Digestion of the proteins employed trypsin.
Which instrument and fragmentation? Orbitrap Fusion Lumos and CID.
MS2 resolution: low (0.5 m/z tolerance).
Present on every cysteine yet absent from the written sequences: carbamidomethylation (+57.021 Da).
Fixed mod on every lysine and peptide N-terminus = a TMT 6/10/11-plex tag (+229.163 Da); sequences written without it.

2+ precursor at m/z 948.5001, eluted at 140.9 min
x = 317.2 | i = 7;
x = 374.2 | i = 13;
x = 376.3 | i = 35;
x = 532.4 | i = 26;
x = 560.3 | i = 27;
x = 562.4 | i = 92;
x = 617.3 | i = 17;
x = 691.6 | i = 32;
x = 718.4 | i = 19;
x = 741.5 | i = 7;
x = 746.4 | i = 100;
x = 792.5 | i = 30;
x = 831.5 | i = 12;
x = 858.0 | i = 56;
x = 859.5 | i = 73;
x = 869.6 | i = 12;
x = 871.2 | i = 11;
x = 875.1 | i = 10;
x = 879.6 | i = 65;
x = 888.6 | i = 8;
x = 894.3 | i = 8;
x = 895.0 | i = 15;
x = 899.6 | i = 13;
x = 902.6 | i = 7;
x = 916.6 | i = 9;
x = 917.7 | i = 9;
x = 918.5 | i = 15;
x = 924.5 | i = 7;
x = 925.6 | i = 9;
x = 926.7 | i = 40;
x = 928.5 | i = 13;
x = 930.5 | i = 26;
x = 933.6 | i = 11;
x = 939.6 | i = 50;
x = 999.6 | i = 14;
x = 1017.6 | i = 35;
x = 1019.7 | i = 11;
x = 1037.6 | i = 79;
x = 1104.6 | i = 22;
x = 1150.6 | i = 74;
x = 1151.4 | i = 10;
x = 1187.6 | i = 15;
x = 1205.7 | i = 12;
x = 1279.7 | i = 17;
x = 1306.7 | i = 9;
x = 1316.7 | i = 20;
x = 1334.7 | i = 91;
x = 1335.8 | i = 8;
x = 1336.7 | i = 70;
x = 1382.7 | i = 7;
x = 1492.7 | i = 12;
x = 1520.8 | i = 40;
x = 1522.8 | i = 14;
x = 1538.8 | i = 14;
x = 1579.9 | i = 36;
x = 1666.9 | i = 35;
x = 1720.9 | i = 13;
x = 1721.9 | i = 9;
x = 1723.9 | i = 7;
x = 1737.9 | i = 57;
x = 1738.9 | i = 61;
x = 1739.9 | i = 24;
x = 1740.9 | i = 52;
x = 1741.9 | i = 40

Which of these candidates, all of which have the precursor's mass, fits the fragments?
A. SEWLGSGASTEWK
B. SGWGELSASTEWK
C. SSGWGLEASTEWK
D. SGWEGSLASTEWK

B.

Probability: 99%
Assignments: 746.4 = b5 | 562.4 = y2 | 1334.7 = b11 | 1037.6 = y7 | 1150.6 = y8 | 859.5 = b6 | 1336.7 = y10 | 879.6 = y5 | 939.6 = p-H2O++ | 1520.8 = b12 | 1579.9 = y12 | 1017.6 = b8 | 376.3 = y1 | 691.6 = y3 | 792.5 = y4 | 560.3 = b3 | 532.4 = a3 | 1104.6 = b9 | 1316.7 = b11-H2O | 718.4 = a5 | 1279.7 = y9 | 617.3 = b4 | 1187.6 = b10-H2O | 918.5 = a7 | 1522.8 = y11 | 999.6 = b8-H2O | 374.2 = b2 | 928.5 = b7-H2O | 831.5 = a6 | 1205.7 = b10 | 933.6 = y6-NH3 | 1019.7 = y7-H2O | 1151.4 = y8 M+1 | 1306.7 = a11 | 1335.8 = b11 M+1 | 317.2 = b1